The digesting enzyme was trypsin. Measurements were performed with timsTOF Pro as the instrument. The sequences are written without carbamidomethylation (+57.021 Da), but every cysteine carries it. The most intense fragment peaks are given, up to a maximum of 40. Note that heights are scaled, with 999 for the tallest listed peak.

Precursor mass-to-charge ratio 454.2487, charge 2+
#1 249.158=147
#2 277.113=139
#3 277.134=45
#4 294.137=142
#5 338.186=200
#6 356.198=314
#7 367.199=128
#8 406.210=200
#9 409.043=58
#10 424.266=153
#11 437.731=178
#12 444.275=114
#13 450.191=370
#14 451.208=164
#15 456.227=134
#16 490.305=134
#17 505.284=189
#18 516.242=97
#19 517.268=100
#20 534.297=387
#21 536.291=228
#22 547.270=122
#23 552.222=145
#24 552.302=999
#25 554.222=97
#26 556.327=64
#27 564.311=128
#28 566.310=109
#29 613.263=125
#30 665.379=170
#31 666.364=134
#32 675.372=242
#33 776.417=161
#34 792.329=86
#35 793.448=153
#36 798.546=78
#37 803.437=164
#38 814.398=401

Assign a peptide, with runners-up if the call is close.
NQIEYIK [0.90]

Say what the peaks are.
552.302 (y4), 665.379 (y5), 793.448 (y6), 356.198 (b3), 534.297 (y4-H2O), 776.417 (y6-NH3), 338.186 (b3-H2O)